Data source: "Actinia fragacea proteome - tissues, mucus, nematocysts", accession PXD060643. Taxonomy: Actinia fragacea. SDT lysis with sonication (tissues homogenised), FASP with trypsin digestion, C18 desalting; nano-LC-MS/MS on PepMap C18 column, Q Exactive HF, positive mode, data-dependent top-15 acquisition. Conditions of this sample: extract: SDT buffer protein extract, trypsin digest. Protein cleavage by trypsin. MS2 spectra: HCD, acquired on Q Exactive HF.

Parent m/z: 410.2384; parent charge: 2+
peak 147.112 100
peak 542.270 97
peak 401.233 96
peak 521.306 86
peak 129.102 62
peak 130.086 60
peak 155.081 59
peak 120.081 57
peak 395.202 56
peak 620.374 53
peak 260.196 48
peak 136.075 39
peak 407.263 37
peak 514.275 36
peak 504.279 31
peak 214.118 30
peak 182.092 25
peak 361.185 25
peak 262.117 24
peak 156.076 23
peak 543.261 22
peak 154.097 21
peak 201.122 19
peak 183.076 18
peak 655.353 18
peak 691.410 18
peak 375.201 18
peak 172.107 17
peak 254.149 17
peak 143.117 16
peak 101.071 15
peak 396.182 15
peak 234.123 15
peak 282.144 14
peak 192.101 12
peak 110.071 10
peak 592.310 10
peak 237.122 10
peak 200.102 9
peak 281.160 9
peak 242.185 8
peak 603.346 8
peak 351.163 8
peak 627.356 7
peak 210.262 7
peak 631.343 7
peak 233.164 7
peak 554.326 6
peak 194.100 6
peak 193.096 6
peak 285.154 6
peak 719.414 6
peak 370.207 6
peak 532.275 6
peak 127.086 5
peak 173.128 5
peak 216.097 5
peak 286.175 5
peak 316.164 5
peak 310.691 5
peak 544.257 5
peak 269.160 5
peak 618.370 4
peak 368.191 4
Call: QAVNFLK
Posterior probability: 0.99
Modified residues: none
Backbone bonds with an ion: 6 of 6
Stretches of unproven order: none
Peak assignments: 147.112 -> y1, 542.270 -> b5-H2O, 401.233 -> precursor-H2O^2, 521.306 -> y4, 129.102 -> y1-H2O, 130.086 -> y1-NH3, 120.081 -> imm F, 395.202 -> b4-H2O, 620.374 -> y5, 260.196 -> y2, 407.263 -> y3, 504.279 -> y4-NH3, 214.118 -> int VN, 182.092 -> b2-H2O, 361.185 -> int VNF, 262.117 -> int NF, 183.076 -> b2-NH3, 655.353 -> b6-H2O, 691.410 -> y6, 375.201 -> int NFL, 172.107 -> a2, 101.071 -> a1, 396.182 -> b4-NH3, 234.123 -> int NF-CO, 282.144 -> b3-NH3, 200.102 -> b2, 281.160 -> b3-H2O, 242.185 -> y2-H2O, 603.346 -> y5-NH3, 285.154 -> int AVN, 310.691 -> y5^2